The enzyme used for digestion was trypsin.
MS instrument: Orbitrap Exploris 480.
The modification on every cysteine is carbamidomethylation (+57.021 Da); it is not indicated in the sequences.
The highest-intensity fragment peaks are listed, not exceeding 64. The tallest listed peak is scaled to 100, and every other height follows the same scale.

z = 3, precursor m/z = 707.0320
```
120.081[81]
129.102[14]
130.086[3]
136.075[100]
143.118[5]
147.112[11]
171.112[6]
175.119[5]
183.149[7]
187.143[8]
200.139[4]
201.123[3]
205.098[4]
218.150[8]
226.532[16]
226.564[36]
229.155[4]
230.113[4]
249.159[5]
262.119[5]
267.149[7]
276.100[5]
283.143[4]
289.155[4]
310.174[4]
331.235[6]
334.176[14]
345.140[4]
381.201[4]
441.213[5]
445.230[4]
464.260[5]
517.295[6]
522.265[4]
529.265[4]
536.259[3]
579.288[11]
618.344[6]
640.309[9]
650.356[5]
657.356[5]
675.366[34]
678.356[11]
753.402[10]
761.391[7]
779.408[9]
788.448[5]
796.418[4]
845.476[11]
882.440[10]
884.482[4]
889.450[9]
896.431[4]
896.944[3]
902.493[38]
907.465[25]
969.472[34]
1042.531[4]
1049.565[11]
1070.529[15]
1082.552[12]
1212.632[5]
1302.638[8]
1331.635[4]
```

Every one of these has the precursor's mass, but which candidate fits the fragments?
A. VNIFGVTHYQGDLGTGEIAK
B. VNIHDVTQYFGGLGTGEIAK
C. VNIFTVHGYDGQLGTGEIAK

Chosen: B (VNIHDVTQYFGGLGTGEIAK). Matches among the b and y ions: 9 for A, 19 for B and 9 for C.

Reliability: near certain, 99%
Matched peaks:
| m/z | ion |
|---|---|
| 120.081 | F immonium |
| 129.102 | y1-H2O+ |
| 130.086 | y1-NH3+ |
| 136.075 | Y immonium |
| 143.118 | internal GL-CO |
| 147.112 | y1+ |
| 171.112 | internal GL |
| 200.139 | y2-H2O+ |
| 201.123 | y2-NH3+ |
| 205.098 | internal FG |
| 218.150 | y2+ |
| 230.113 | internal TQ |
| 262.119 | internal FGG |
| 310.174 | b3-NH3+ |
| 331.235 | y3+ |
| 345.140 | internal GTGE |
| 381.201 | b7-H2O++ |
| 445.230 | b8-H2O++ |
| 464.260 | b4+ |
| 517.295 | y5+ |
| 579.288 | b5+ |
| 618.344 | y6+ |
| 657.356 | y7-H2O+ |
| 675.366 | y7+ |
| 678.356 | b6+ |
| 761.391 | b7-H2O+ |
| 779.408 | b7+ |
| 788.448 | y8+ |
| 845.476 | y9+ |
| 884.482 | y10-H2O+ |
| 889.450 | b8-H2O+ |
| 896.944 | y17++ |
| 902.493 | y10+ |
| 907.465 | b8+ |
| 1042.531 | a9+ |
| 1049.565 | y11+ |
| 1070.529 | b9+ |
| 1212.632 | y12+ |
| 1331.635 | b12+ |